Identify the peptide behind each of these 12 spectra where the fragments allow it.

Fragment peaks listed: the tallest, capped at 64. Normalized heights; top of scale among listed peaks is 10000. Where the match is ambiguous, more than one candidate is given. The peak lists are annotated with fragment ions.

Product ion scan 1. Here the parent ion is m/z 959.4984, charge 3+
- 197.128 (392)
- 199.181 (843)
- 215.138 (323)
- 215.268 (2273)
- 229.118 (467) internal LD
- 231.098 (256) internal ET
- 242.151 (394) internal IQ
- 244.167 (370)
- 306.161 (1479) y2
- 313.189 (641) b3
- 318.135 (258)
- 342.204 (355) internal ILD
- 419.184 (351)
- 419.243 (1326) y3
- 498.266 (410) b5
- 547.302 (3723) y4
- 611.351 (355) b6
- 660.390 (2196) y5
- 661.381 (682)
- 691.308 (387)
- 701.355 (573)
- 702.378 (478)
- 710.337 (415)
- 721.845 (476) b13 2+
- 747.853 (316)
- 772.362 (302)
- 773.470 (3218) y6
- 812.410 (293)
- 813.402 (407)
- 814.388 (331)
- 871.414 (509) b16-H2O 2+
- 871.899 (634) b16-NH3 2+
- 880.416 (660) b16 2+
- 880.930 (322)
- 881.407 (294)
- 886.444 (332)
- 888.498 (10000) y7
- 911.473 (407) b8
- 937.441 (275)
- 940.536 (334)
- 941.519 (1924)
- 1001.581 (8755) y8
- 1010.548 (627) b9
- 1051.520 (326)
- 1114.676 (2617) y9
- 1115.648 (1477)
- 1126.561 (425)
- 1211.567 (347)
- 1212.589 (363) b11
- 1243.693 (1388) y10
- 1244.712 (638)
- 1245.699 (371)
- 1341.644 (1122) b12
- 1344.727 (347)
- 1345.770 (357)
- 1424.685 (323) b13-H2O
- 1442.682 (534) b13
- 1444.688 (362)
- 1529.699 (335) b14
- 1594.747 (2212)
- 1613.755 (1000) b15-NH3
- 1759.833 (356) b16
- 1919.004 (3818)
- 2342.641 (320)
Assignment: LAQANIYHVDSETSTEILDLIQLMR as its M+3 isotope
Assignment confidence: almost certain
Formula: C125H205N33O42S
Calculated mass: 2872.4641 Da
Organism: Danio rerio
Observed mass: 2875.473 Da (M+3 peak)

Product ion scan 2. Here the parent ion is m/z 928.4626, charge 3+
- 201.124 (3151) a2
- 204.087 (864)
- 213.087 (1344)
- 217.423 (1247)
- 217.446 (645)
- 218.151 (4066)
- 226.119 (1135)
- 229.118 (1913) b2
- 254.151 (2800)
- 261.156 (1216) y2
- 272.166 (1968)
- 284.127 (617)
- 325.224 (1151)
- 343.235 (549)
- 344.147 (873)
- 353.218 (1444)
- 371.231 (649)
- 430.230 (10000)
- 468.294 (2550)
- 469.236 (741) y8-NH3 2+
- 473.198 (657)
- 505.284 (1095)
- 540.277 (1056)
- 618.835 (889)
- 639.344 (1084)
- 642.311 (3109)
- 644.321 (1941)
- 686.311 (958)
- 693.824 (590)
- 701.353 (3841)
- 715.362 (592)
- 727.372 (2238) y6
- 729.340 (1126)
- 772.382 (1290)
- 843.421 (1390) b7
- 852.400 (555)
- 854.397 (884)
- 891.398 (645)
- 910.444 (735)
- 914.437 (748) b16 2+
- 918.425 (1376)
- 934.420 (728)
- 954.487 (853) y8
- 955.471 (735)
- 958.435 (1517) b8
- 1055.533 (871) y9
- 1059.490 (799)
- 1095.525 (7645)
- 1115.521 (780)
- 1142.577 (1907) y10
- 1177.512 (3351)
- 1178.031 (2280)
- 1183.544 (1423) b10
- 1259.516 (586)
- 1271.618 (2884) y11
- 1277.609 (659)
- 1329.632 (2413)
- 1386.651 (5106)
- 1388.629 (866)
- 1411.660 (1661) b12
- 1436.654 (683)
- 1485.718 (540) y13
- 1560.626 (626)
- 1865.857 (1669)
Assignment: EVTEVERDPQLDVESTNIHESINK as its M+2 isotope
Assignment confidence: almost certain
Formula: C116H189N33O46
Calculated mass: 2780.3464 Da
Organism: Danio rerio
Observed mass: 2782.366 Da (M+2 peak)

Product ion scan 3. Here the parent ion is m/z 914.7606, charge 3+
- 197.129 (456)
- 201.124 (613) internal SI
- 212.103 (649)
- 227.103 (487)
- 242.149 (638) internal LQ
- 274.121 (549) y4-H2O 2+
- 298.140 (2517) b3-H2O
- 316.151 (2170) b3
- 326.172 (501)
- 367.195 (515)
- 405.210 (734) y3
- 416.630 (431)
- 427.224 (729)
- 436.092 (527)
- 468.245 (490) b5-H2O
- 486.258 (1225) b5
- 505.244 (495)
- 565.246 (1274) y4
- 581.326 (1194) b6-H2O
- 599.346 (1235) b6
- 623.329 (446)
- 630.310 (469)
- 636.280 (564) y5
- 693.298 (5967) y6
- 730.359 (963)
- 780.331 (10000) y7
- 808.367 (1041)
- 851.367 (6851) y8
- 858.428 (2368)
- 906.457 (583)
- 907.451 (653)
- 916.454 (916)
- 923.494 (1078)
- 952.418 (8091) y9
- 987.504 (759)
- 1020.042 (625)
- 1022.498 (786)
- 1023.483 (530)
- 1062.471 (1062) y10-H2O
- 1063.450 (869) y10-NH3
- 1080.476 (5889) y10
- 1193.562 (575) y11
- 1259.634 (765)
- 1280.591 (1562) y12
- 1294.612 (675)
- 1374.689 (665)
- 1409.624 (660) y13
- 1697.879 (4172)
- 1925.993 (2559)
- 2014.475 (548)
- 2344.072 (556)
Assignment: DSILGLM(+15.99)WAAEEESLQTASGAC(+57.02)TER as its M+1 isotope
Assignment confidence: about even
Could also be: DSILGLM(+15.99)WAAEEESIQTASGAC(+57.02)TER as its M+1 isotope (about even); DSILGLMW(+15.99)AAEEESLQTASGAC(+57.02)TER as its M+1 isotope (less likely)
Observed mass: 2741.260 Da (M+1 peak)

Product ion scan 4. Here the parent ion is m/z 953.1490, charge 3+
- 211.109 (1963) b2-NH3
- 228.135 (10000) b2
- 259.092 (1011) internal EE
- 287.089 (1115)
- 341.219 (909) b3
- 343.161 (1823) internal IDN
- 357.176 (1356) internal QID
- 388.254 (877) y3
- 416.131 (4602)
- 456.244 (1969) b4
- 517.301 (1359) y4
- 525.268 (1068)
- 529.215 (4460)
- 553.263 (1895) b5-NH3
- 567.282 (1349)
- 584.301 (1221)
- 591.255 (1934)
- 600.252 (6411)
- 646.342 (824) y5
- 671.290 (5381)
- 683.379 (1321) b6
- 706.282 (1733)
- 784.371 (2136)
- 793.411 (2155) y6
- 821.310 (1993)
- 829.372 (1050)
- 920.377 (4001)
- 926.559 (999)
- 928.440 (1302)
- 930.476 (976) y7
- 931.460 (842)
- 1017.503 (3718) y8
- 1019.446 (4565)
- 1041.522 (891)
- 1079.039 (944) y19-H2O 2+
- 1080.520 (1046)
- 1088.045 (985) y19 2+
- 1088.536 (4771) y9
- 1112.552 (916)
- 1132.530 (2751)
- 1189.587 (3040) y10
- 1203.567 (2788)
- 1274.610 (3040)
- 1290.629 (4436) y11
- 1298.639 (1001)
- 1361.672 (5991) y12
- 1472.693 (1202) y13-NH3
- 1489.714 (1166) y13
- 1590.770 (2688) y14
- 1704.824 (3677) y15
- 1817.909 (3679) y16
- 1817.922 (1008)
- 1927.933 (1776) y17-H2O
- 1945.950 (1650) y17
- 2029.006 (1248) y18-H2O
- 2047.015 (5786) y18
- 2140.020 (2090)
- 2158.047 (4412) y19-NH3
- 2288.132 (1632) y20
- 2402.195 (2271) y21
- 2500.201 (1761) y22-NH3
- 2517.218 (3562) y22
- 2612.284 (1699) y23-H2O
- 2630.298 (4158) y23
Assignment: VQIDNLQTQLNTQATTASHFEELQK
Assignment confidence: more likely than not
Observed mass: 2856.425 Da

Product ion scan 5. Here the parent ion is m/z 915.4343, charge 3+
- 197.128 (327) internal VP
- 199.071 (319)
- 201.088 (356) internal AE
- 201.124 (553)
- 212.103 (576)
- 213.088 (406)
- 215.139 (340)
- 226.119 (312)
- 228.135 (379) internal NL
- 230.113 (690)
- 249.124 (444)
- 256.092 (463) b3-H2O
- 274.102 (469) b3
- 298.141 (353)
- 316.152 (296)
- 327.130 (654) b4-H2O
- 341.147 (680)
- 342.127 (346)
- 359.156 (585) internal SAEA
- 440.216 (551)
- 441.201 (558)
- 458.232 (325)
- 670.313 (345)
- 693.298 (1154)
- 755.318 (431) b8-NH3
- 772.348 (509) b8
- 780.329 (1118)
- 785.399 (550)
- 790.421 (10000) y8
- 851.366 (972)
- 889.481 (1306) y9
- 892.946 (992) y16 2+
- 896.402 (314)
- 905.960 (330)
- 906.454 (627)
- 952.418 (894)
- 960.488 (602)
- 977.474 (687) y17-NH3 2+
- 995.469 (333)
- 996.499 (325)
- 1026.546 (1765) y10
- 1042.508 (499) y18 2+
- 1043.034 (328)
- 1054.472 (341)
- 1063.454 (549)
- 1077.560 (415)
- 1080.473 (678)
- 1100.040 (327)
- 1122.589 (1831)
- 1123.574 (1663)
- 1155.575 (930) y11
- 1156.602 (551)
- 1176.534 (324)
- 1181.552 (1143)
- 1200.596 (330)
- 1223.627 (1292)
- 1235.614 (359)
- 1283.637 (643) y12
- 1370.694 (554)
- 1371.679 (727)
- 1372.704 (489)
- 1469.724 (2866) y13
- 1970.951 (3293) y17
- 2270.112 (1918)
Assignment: GESAEANLWSEVWQEHVPGSFGGIR as its M+2 isotope
Assignment confidence: more likely than not
Could also be: GESAEAN(+0.98)LWSEVWQEHVPGSFGGIR as its M+1 isotope (less likely)
A deamidated peptide is hard to tell from a heavier isotope of the unmodified one.
Organism: Danio rerio
Observed mass: 2743.281 Da (M+2 peak)

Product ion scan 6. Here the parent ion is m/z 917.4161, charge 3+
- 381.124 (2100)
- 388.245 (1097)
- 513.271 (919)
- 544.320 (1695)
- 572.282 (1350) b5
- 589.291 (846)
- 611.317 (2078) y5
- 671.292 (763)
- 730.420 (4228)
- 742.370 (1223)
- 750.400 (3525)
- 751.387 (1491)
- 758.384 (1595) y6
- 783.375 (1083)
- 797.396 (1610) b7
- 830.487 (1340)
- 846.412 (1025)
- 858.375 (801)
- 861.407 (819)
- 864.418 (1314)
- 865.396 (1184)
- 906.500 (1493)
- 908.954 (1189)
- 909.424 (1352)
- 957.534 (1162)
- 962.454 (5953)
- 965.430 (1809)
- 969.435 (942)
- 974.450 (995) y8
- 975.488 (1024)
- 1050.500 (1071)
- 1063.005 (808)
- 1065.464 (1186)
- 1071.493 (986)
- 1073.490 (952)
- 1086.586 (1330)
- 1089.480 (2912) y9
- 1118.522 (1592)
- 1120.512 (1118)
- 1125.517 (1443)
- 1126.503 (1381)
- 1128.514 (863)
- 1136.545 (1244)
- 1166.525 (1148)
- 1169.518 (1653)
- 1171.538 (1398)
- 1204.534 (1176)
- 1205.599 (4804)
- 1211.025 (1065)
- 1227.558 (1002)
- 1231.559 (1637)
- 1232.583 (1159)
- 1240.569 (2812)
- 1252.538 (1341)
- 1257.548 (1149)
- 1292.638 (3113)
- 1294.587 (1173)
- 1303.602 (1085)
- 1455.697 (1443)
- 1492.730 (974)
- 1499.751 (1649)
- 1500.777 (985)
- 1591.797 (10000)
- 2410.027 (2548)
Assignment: VWTANPQQFVEDEDDDTFSYSVR as its M+2 isotope
Assignment confidence: more likely than not
Could also be: VWTANPQQ(+0.98)FVEDEDDDTFSYSVR as its M+1 isotope (less likely)
A deamidated peptide is hard to tell from a heavier isotope of the unmodified one.
Organism: Danio rerio
Observed mass: 2749.226 Da (M+2 peak)

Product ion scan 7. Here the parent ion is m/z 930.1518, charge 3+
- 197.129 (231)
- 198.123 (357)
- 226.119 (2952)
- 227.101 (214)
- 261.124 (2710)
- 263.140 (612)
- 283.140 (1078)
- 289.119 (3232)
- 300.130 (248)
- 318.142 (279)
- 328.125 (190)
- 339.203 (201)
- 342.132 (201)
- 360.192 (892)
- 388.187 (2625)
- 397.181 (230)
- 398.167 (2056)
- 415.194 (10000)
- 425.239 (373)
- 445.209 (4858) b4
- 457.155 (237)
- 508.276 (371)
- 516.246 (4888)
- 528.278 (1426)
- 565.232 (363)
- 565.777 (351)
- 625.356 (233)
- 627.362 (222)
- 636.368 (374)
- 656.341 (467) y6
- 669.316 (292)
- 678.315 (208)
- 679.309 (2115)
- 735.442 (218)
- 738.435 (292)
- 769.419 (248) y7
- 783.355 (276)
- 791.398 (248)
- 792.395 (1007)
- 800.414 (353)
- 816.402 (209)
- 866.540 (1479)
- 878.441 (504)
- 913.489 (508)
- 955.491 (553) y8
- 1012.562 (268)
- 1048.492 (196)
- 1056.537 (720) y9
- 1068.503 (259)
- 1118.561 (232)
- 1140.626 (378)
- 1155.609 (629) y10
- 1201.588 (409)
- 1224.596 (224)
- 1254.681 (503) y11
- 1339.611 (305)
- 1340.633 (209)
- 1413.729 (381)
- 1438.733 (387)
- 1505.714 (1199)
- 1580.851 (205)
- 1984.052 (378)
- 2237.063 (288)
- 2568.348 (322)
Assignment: AFPEDDLVN(+0.98)PIHALVVTWLDVASHK as its M+1 isotope
Assignment confidence: about even
Could also be: AFPEDDLVNPIHALVVTWLDVASHK as its M+2 isotope (less likely)
A deamidated peptide is hard to tell from a heavier isotope of the unmodified one.
Organism: Danio rerio
Observed mass: 2787.434 Da (M+1 peak)

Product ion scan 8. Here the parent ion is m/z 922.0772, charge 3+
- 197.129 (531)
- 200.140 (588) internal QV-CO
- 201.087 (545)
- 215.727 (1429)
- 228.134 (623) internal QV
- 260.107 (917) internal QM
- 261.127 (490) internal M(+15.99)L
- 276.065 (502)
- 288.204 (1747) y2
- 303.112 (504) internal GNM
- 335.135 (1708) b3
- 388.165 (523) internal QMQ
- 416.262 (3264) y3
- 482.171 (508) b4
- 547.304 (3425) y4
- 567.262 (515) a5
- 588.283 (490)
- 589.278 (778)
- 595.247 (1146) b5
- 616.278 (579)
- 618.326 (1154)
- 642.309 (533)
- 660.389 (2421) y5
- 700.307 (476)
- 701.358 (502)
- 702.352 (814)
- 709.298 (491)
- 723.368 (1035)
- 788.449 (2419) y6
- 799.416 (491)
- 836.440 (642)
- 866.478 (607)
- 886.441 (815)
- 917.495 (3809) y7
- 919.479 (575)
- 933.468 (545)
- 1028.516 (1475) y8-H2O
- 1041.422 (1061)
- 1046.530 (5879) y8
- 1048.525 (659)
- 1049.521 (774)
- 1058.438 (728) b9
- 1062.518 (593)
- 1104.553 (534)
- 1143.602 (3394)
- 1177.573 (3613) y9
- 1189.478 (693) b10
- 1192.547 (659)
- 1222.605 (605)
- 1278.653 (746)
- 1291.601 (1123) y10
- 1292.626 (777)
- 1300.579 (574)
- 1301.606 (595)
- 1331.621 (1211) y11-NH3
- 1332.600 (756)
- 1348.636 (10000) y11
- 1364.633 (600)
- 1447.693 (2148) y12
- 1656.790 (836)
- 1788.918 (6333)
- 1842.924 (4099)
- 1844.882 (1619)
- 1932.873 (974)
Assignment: YGNM(+15.99)LN(+0.98)GYQMQVGNMEEQLMQLR
Assignment confidence: about even
Could also be: YGNM(+15.99)LNGYQ(+0.98)MQVGNMEEQLMQLR (less likely)
The peaks do not settle the modification site.
Organism: Danio rerio
Observed mass: 2763.210 Da

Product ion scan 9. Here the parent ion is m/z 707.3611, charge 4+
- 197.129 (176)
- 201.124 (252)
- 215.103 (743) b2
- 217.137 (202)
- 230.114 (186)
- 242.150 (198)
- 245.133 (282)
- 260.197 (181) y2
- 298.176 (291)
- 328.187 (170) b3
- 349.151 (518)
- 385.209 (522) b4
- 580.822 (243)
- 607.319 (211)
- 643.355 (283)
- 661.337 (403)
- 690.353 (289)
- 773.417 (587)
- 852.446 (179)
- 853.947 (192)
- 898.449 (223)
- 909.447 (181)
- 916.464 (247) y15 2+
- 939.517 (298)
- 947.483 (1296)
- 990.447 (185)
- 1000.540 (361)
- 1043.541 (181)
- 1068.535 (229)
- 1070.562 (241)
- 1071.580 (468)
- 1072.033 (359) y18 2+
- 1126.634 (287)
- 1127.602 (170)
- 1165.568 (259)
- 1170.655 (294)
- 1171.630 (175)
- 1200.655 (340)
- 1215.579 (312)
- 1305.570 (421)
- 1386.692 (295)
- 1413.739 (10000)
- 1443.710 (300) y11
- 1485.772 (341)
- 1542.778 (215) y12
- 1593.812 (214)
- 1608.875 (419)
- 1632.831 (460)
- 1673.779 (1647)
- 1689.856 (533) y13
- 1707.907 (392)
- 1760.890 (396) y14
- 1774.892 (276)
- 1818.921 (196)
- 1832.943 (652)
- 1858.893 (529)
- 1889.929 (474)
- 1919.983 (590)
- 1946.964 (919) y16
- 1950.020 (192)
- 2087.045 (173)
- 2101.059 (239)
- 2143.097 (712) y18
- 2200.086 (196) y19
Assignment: DVLGIEGPVDAAFVC(+57.02)EDH(+57.02)HVVHIIK
Assignment confidence: less likely
Could also be: DVLGIEGPVDAAFVC(+57.02)EDHH(+57.02)VVHIIK (less likely); DVLGIEGPVDAAFVC(+57.02)EDHHVVH(+57.02)IIK (less likely); DVLGIE(+57.02)GPVDAAFVC(+57.02)EDHHVVHIIK (less likely)
The peaks do not settle the modification site.
Observed mass: 2825.415 Da

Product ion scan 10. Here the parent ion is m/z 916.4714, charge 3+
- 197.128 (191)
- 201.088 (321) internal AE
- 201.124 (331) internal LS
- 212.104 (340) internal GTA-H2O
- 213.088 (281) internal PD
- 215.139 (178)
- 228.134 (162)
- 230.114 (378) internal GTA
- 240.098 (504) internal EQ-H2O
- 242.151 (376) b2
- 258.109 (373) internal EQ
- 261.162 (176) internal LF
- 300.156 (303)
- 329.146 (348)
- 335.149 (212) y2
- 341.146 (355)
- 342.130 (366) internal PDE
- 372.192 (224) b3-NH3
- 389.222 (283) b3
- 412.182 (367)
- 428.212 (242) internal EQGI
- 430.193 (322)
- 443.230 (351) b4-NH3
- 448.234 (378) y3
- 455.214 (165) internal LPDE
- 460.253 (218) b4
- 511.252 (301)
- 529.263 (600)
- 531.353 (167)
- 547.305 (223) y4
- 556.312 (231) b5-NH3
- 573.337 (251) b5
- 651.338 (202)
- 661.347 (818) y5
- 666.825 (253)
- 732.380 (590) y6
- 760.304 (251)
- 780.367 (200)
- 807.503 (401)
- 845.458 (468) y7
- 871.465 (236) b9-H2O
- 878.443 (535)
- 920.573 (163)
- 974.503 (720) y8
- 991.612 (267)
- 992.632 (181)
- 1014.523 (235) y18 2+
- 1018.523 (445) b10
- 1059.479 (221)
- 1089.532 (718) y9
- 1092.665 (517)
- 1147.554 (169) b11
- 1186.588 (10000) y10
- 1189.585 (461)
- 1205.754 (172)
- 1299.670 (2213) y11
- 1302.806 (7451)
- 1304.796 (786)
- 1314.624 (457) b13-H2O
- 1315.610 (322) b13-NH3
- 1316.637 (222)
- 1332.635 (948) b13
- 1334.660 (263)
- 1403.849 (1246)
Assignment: QLFALSGTAEEQGILPDELANVIC(+57.02)R as its M+3 isotope
Assignment confidence: almost certain
Formula: C119H194N32O40S
Calculated mass: 2743.3851 Da
Organism: Danio rerio
Observed mass: 2746.392 Da (M+3 peak)

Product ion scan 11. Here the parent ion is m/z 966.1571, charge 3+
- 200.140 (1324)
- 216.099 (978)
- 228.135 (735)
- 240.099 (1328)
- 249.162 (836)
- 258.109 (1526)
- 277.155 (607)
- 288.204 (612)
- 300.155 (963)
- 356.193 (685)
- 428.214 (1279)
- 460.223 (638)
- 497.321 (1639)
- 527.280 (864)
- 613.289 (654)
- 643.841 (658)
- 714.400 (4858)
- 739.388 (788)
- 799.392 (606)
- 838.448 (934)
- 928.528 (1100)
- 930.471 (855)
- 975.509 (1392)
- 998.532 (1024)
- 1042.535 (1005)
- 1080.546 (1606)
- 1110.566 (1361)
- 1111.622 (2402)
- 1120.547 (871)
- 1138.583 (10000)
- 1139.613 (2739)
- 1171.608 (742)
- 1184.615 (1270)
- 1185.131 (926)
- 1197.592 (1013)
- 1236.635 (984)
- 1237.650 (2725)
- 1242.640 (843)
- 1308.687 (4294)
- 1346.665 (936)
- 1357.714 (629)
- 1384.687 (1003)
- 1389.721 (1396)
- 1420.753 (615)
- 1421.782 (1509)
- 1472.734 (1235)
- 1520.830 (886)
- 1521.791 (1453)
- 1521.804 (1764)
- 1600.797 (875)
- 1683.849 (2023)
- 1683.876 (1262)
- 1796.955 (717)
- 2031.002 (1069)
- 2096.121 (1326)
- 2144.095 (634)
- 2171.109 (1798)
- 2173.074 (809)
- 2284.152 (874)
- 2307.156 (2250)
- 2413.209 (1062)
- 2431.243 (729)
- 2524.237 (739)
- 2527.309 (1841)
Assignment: no reliable match
Observed mass: 2895.449 Da

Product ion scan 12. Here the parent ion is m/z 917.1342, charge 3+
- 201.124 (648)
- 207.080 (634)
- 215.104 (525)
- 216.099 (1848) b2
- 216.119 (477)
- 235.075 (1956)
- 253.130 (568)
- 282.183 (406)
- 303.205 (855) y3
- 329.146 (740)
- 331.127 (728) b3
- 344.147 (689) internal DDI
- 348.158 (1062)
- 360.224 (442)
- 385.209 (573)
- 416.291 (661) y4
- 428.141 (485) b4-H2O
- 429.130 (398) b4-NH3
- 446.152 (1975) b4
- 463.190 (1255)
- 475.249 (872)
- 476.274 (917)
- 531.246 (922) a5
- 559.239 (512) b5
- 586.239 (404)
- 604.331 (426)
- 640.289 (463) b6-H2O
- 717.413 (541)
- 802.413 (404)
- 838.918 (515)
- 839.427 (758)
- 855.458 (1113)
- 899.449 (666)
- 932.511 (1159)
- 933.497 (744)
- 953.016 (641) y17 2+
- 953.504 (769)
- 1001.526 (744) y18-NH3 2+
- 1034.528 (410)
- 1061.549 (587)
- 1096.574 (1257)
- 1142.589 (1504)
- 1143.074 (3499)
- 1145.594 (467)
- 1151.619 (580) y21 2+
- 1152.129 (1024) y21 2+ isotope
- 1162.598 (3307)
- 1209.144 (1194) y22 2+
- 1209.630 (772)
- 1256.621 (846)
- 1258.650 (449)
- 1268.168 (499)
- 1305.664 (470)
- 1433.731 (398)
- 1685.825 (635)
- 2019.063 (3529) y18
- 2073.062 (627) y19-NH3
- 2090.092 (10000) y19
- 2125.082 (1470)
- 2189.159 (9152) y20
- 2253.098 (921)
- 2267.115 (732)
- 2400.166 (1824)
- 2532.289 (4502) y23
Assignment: SQDDIVANSQN(+0.98)LRDQGIELYAIGVK as its M+2 isotope
Assignment confidence: about even
Could also be: SQDDIVANSQNLRDQ(+0.98)GIELYAIGVK as its M+2 isotope (less likely); SQDDIVANSQ(+0.98)NLRDQGIELYAIGVK as its M+2 isotope (less likely)
Organism: Danio rerio
Observed mass: 2748.381 Da (M+2 peak)

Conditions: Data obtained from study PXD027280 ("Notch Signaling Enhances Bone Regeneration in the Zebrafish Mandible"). Species of origin: Danio rerio. The enzyme used for digestion was trypsin. Instrument used: Q Exactive HF. Multiply charged fragments may be listed at their singly charged m/z, since the data were charge-deconvoluted.